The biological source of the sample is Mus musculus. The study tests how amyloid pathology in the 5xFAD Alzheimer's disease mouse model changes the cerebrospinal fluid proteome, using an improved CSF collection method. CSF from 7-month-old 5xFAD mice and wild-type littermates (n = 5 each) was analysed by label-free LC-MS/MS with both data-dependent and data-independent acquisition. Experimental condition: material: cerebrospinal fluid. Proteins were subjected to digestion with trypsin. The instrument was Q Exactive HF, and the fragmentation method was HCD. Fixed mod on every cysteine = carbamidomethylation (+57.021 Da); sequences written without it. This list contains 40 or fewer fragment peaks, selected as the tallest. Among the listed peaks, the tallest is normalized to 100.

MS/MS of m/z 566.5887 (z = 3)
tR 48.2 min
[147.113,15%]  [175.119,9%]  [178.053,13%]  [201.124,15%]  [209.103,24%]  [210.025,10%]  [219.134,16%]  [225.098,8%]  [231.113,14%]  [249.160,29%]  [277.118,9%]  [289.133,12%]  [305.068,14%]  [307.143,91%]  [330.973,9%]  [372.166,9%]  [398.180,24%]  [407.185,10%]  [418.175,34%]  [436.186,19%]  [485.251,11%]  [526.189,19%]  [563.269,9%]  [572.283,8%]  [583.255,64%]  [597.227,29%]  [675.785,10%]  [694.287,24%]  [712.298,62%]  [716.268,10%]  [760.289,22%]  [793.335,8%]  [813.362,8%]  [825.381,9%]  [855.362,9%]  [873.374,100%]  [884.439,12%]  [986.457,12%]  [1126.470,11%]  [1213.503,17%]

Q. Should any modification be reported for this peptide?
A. None.

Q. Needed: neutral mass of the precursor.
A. First m/z − 1.00728, then × 3: 1696.744 Da.

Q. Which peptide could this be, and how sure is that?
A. IYAHSGEDIEFECK
P(correct): 0.99

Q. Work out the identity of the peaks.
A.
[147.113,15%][y1]  [175.119,9%][n/a]  [178.053,13%][n/a]  [201.124,15%][n/a]  [209.103,24%][int(AH)]  [210.025,10%][n/a]  [219.134,16%][n/a]  [225.098,8%][int(HS)]  [231.113,14%][n/a]  [249.160,29%][a2]  [277.118,9%][int(EF)]  [289.133,12%][y2-H2O]  [305.068,14%][n/a]  [307.143,91%][y2]  [330.973,9%][n/a]  [372.166,9%][int(YAH)]  [398.180,24%][n/a]  [407.185,10%][n/a]  [418.175,34%][y3-H2O]  [436.186,19%][y3]  [485.251,11%][b4]  [526.189,19%][n/a]  [563.269,9%][n/a]  [572.283,8%][b5]  [583.255,64%][y4]  [597.227,29%][n/a]  [675.785,10%][y11++]  [694.287,24%][y5-H2O]  [712.298,62%][y5]  [716.268,10%][n/a]  [760.289,22%][n/a]  [793.335,8%][n/a]  [813.362,8%][n/a]  [825.381,9%][y6]  [855.362,9%][b8-H2O]  [873.374,100%][b8]  [884.439,12%][n/a]  [986.457,12%][b9]  [1126.470,11%][y9]  [1213.503,17%][y10]